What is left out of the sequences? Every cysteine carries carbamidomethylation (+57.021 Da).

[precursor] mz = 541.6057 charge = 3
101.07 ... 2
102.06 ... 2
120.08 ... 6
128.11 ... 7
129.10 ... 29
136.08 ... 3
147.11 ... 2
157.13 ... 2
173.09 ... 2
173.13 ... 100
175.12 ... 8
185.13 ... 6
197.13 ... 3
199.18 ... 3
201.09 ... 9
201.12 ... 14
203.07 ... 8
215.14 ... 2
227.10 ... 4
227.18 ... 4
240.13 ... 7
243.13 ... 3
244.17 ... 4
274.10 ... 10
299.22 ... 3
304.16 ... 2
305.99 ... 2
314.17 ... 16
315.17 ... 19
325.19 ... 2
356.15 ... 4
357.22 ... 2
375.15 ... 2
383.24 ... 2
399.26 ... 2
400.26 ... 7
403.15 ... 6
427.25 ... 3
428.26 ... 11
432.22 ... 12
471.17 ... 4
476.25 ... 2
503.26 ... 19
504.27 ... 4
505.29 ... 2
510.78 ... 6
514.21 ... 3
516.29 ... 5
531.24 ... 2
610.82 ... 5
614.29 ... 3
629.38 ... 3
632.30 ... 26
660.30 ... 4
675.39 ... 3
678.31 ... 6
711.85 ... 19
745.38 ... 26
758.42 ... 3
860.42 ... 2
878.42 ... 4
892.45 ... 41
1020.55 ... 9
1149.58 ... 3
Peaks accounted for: {"175.12": "y1", "304.16": "y2", "432.22": "y4", "503.26": "y5", "632.30": "y6", "745.38": "y7", "892.45": "y8", "1020.55": "y9", "510.78": "y9++", "610.82": "y11++", "711.85": "y13++", "201.12": "b2", "878.42": "b8", "614.29": "y6-H2O", "860.42": "b8-H2O", "173.13": "a2", "173.09": "int(AE-CO)", "201.09": "int(AE)", "203.07": "int(SD)", "215.14": "int(IE-CO)", "243.13": "int(IE)", "274.10": "int(SDA)", "314.17": "int(IEA)", "403.15": "int(SDAE)", "476.25": "int(AEKF)", "102.06": "imm(E)", "120.08": "imm(F)"}
Putative IDs:
- SISDAEKFIEAGAER (99%)
PTMs: none
Formula: C69H111N19O26
Backbone bonds with an ion: 10 of 14
Protein: Deoxyribose-phosphate aldolase (deoC, Q18C22)
Residues: 187-201
Protein's organism: Clostridioides difficile
Stretches of unproven order: S1-I2, S3-D4, A5-E6, G12-A13

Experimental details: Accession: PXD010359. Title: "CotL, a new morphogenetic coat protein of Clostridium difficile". The biological material was derived from Clostridioides difficile 630. Sample details: strain: 630; material: spores; extract: total spore proteins, urea 8 M. The enzyme used for digestion was trypsin. Fragmentation: HCD; instrument: Q Exactive HF.